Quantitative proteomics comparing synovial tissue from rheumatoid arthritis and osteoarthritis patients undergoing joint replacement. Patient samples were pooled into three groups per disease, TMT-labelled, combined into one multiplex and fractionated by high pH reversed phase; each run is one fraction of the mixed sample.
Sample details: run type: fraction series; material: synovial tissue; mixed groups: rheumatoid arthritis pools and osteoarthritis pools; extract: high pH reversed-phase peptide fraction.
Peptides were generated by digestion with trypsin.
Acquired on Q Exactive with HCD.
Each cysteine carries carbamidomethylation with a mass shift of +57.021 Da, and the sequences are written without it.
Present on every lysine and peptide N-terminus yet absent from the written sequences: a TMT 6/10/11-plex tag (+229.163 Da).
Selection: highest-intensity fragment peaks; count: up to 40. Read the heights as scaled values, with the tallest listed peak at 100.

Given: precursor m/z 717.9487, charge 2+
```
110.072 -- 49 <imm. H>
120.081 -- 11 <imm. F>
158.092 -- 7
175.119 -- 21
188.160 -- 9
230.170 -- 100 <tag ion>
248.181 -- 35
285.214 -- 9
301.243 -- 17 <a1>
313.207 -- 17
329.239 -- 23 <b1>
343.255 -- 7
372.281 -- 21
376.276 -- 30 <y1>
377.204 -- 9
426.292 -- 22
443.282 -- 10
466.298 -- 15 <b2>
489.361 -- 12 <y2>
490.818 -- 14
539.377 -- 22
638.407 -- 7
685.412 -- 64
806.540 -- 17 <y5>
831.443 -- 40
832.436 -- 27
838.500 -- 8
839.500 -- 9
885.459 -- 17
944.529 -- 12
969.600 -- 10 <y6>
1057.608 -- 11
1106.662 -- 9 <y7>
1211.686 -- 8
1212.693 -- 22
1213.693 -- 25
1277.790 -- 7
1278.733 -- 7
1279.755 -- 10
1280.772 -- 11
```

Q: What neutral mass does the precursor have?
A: The expression (m/z − 1.00728) × 2 evaluates to 1433.883 Da.

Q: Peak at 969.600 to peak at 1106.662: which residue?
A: The observed gap, 137.062, agrees with the residue mass of histidine (H), 137.059.

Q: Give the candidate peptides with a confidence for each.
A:
1. VHYGFILK (0.99)

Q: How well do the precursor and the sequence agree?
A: A theoretical m/z of 717.9473 puts the error at +1.9 ppm.

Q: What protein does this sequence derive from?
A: Aspartyl/asparaginyl beta-hydroxylase (ASPH, Q12797), residues 492 to 499.

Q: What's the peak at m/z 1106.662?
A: mz=1106.662; ion=y7; description=the last 7 residues (HYGFILK), charge 1+

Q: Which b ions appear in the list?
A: b1 and b2.